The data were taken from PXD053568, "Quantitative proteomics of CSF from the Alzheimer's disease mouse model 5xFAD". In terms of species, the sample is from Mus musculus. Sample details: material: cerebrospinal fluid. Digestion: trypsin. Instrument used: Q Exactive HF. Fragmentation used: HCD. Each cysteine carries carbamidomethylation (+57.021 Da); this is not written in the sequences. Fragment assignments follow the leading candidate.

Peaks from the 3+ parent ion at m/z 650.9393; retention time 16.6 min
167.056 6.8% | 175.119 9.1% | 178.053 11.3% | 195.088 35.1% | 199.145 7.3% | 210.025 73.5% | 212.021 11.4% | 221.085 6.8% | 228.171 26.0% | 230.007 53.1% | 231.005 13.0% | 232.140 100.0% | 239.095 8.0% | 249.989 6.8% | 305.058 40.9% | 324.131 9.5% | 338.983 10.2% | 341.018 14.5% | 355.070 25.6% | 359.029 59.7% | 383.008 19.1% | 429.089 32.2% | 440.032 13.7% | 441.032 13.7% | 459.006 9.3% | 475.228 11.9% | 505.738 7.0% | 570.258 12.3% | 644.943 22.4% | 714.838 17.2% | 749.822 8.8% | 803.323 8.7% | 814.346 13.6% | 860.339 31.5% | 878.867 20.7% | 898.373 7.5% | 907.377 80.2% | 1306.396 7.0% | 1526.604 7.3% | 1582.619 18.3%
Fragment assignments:
| m/z | ion |
|---|---|
| 175.119 | y(1) +R |
| 232.140 | y(2) +G |
| 475.228 | y(5) +GAN[Deamidated] |
| 505.738 | y(9) 2+ |
| 570.258 | y(10) 2+ +E |
| 749.822 | y(13) 2+ +TEE |
| 814.346 | y(14) 2+ +E |
| 878.867 | y(15) 2+ +E |
| 907.377 | y(16) 2+ +G |
| 195.088 | b(2) +HG |
| 324.131 | b(3) +E |
| 860.339 | b(15) 2+ |
| 898.373 | y(16)-H2O 2+ |
| 644.943 | prec-H2O 3+ |
Likeliest peptide: HGEETEEERSYEGAN[Deamidated]GR (98%)
Mods: deamidation on N15; Theoretical neutral mass: 1949.7987 Da; Precursor error: -1.4 ppm; Backbone bonds with an ion: 9 of 16; Organism: Mus musculus